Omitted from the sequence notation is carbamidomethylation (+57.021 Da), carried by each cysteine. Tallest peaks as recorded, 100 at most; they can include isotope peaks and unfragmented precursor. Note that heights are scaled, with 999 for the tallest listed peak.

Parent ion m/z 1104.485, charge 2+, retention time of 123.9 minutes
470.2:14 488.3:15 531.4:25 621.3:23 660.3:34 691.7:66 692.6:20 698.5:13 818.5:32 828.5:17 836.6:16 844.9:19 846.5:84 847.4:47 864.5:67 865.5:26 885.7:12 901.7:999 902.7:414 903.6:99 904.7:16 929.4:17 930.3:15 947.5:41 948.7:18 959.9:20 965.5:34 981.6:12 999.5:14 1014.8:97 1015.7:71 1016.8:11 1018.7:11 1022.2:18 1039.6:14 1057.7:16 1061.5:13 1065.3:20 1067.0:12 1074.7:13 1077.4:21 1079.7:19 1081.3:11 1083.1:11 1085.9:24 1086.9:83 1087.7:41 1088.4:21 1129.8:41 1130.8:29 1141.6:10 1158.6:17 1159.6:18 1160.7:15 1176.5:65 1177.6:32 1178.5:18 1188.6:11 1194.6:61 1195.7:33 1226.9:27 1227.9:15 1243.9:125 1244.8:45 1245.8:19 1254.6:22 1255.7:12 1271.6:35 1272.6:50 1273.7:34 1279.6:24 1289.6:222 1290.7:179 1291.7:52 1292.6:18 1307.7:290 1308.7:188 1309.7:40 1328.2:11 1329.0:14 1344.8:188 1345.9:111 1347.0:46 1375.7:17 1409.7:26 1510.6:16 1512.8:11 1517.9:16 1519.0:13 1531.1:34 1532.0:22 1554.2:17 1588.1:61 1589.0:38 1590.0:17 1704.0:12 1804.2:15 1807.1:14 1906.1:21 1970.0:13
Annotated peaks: no assignments
Assignment: no reliable match

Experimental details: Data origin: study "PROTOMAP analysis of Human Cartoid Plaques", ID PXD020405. Species sampled: Homo sapiens. Sample details: material: carotid atherosclerotic plaque tissue; clinical group: carotid atherosclerosis; method: SDS-PAGE in-gel tryptic digest, label-free LC-MS/MS; fraction: gel band 3. Peptides were produced with trypsin as the protease. These are CID spectra. Low-resolution MS/MS; allow 0.5 m/z on fragment masses.